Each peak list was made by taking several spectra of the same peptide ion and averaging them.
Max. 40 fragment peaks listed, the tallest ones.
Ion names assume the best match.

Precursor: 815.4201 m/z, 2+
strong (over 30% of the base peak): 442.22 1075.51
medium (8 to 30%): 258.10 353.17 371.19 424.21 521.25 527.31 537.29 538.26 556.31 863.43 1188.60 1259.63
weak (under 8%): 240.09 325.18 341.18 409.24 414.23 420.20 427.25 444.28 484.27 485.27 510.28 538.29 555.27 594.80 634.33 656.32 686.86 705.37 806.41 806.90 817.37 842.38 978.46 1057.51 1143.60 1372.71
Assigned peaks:
240.09  b_2-H2O
258.10  b_2
353.17  b_3-H2O
371.19  b_3
414.23  a_4
420.20  y_4
424.21  b_4-H2O
442.22  b_4
521.25  y_5
537.29  b_5-H2O
538.26  y_11 2+
538.29  b_5-H2O M+1
555.27  PDGTAI internal
594.80  y_12 2+
634.33  y_6
686.86  y_14 2+
705.37  y_7
806.41  y_8
806.90  p-NH3 2+
863.43  y_9
978.46  y_10
1057.51  y_11-H2O
1075.51  y_11
1188.60  y_12
1259.63  y_13
1372.71  y_14
Likeliest peptide: EQLALPDGTAITGESK, probability 99%
Mods: none | Molecular formula: C69H116N18O27 | Bonds covered: 11 of 15

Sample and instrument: Organism: Zea mays. Frag. method: CID.